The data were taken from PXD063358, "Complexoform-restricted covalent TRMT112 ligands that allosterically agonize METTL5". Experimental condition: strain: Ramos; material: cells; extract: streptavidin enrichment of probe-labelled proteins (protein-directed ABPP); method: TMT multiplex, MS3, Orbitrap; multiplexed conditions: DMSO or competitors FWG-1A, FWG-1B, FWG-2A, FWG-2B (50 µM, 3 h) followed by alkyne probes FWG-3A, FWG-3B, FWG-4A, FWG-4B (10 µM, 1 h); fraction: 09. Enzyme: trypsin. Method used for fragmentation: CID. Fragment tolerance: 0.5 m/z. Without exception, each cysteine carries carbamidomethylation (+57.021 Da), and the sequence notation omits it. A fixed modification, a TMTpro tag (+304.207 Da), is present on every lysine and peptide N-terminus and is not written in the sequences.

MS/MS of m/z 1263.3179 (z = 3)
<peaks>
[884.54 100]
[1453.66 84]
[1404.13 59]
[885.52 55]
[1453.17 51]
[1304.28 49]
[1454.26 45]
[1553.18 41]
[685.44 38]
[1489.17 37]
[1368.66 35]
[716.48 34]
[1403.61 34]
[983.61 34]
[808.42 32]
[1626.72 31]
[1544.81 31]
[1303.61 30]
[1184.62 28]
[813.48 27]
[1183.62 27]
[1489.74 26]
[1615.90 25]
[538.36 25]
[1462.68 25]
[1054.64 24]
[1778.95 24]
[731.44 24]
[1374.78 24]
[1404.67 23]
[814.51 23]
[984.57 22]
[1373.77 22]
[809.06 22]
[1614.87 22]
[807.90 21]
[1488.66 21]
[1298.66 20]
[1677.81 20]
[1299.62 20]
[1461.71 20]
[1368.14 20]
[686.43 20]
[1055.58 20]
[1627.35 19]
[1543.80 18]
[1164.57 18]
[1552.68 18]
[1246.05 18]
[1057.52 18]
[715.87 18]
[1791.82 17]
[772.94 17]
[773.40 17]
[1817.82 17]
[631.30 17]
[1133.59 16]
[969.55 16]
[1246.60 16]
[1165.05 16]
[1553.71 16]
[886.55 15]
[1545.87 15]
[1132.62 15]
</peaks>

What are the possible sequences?
LLAETHYQLGLAYGYNSQYDEAVAQFSK [secure]

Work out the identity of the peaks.
| m/z | ion |
|---|---|
| 538.36 | y2 |
| 685.44 | y3 |
| 813.48 | y4 |
| 884.54 | y5 |
| 983.61 | y6 |
| 1054.64 | y7 |
| 1183.62 | y8 |
| 1298.66 | y9 |
| 1461.71 | y10 |
| 731.44 | b4 |
| 969.55 | b6 |
| 1132.62 | b7 |
| 1373.77 | b9 |
| 715.87 | b10(2+) |
| 772.94 | b11(2+) |
| 1614.87 | b12 |
| 808.42 | b12(2+) |
| 1164.57 | b18(2+) |
| 1246.05 | b19(2+) |
| 1303.61 | b20(2+) |
| 1368.14 | b21(2+) |
| 1403.61 | b22(2+) |
| 1453.17 | b23(2+) |
| 1488.66 | b24(2+) |
| 1552.68 | b25(2+) |
| 686.43 | y3 13C |
| 885.52 | y5 13C |
| 984.57 | y6 13C |
| 1055.58 | y7 13C |
| 1299.62 | y9 13C |
| 1374.78 | b9 13C |
| 1615.90 | b12 13C |